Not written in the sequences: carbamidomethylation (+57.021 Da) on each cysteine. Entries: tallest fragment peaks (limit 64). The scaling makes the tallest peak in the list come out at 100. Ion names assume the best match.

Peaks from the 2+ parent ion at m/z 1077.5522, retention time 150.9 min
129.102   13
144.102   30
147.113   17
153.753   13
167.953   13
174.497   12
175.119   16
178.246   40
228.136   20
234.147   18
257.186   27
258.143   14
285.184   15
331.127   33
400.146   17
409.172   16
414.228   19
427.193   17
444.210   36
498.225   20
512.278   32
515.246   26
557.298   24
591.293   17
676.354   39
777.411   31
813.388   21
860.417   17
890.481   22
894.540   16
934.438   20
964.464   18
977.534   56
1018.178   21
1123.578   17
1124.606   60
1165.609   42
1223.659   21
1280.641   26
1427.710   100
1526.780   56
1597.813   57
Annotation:
147.113: y1 +K
234.147: y2 +S
676.354: y6
777.411: y7 +T
890.481: y8 +L
1165.609: y10 +FQ
1280.641: y11 +D
1427.710: y12 +F
1526.780: y13 +V
1597.813: y14 +A
444.210: b4
557.298: b5 +L
129.102: y1-H2O
228.136: internal NL
331.127: internal SEN
Best candidate: ISENLAVFDFQLTAEEISK
Chance of being right: 99%
Also possible: none close
PTMs: none
Monoisotopic mass: 2153.0892 Da
Explained intensity: 47%
Bond coverage: 11 of 18
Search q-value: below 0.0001
Protein: NADP-dependent oxidoreductase domain-containing protein (CELE_Y39G8B.1, Q9NAI5)
Location: 269-287
Species: Caenorhabditis elegans
Neutral mass: 2153.090 Da
Order taken from the database: I1-N4, F10-Q11, A14-I17

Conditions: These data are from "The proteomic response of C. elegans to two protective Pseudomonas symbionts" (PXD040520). The sample was obtained from Caenorhabditis elegans. The study asks how two protective Pseudomonas isolates from the natural C. elegans microbiota change the host proteome. Wild-type worms were raised on peptone-free medium plates with lawns of P. lurida MYb11, P. fluorescens MYb115 or the control E. coli OP50, and were harvested as young adults, with four biological replicates per diet. Experimental condition: material: whole body; genotype: wild type; treatment: Escherichia coli OP50 (control); time: 12 h post L4 (young adult); medium: peptone-free medium plates. The protein sample was treated with trypsin for digestion. The instrument was Orbitrap Fusion Lumos, and the fragmentation method was HCD.